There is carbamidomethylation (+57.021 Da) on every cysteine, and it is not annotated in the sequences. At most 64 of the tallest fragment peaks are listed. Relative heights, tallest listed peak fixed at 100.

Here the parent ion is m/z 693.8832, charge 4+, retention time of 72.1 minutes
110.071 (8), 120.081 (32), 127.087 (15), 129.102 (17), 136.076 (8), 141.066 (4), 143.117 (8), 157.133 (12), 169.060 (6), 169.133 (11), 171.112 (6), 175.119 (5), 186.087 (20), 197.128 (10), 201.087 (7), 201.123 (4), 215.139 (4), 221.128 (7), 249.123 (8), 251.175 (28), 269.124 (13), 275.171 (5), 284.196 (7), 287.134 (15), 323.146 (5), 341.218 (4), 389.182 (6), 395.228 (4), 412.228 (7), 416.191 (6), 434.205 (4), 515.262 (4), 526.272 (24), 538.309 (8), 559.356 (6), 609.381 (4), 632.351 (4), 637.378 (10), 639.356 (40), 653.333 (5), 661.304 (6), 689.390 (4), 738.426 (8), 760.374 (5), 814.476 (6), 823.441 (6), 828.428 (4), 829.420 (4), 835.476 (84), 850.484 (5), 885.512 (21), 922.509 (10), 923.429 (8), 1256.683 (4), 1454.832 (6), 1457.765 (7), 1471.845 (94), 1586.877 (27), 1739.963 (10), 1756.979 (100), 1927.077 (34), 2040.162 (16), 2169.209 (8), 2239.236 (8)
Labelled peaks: y3 +AGK at 275.171, y4 +H at 412.228, y6 +GG at 526.272, y7 +I at 639.356, y8 +V at 738.426, y9 +P at 835.476, y15 at 1471.845, y16 +D at 1586.877, y17(2+) +L at 850.484, y18 +G at 1756.979, y19 +K[Acetyl] at 1927.077, y20 +L at 2040.162, y21 +E at 2169.209, b2 +AN at 186.087, b3 +T at 287.134, b4 +F at 434.205, y1-18 at 129.102, y15-17 at 1454.832, y18-17 at 1739.963, b2-17 at 169.060, b3-18 at 269.124, b4-18 at 416.191, b5-18 at 515.262, b8-18 at 828.428, internal VP-28 at 169.133, internal VA at 171.112, internal VP at 197.128, internal AE at 201.087, internal TF-28 at 221.128, internal TF at 249.123, internal LK[Acetyl] at 284.196, internal GGHA at 323.146, internal LK[Acetyl]G at 341.218, internal PARVN at 538.309, internal PARVNV at 637.378, imm. H at 110.071, imm. F at 120.081, imm. K(ac) at 143.117
Candidate peptides:
1. ANTFVAELK[Acetyl]GLDPARVNVPVIGGHAGK 99%
Modifications: acetylation on K9; Elemental formula: C124H202N36O36; Precursor mass error: -1.6 ppm; Backbone bonds with an ion: 16 of 26; Order taken from the database: A1-N2, V5-A6, P13-V18, A25-K27

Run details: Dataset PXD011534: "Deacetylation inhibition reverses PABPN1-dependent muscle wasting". The sample was sourced from Mus musculus. Experimental condition: genotype: PABPN1 knockdown (shRNA); extract: acetyl-lysine peptide enrichment. Protein cleavage by trypsin. MS/MS acquired on Q Exactive.